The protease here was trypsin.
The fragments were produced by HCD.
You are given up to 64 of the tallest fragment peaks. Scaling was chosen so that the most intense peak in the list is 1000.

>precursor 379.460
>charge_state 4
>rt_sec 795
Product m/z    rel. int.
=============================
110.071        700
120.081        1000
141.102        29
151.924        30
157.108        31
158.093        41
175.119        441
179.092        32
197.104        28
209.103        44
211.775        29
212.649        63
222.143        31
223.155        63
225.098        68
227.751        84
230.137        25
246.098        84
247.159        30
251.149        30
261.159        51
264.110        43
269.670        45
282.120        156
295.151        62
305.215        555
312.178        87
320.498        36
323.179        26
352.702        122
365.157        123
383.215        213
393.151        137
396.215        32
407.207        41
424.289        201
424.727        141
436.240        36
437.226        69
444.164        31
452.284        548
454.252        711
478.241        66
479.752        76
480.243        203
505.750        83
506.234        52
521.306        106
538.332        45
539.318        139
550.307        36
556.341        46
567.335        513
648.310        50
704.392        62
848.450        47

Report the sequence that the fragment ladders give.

The precursor ion (m/z 379.460, charge 4+) has a neutral mass of 1513.811 Da.

y ions: C-terminus first, starting mass water plus a proton (19.018):
y1 175.119: +156.101 = R
y2 312.178: +137.059 = H
y3 383.215: +71.037 = A
y4 454.252: +71.037 = A
y5 567.335: +113.083 = L/I
y6 704.392: +137.057 = H
y8 848.450: +144.058 = tentatively G + S, order unknown
From the last y ion up to MH+: 666.37 = an open gap

Reading the b ions from the N-terminus, with a proton (1.007) as the start:
b1 452.284: +451.277 = F with the terminal +304.21
b2 539.318: +87.034 = S

Joining the ladders at b 539.318 and y 848.450: 128.06 = Q

Together the steps give [TMTpro]-FSQ{144.058}HLAAHR, with each open stretch written as its mass. I and L are not distinguished.

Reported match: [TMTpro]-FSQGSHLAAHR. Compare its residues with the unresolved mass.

The gap of 144.058 is GS, calculated 144.053.
The peptide's calculated mass is 1513.807 Da.

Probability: 0.99
Explained peaks:
immonium F: 120.081
y4: 454.252
immonium H: 110.071
whole tag: 305.215
b1: 452.284
y5: 567.335
y1: 175.119
y3: 383.215
y9-NH3^2+: 480.243
a1: 424.289
internal-GSH: 282.120
y8^2+: 424.727
b2: 539.318
y6^2+: 352.702
b2-H2O: 521.306
y2: 312.178
y9-H2O^2+: 479.752
y4-NH3: 437.226
internal-SH: 225.098
internal-HL-CO: 223.155
y6: 704.392
y2-NH3: 295.151
y8: 848.450
internal-AH: 209.103
internal-GSH-H2O: 264.110
y1-NH3: 158.093
y4-H2O: 436.240
y5-NH3: 550.307
y7^2+: 396.215
y1-H2O: 157.108
internal-HL: 251.149
internal-SH-CO: 197.104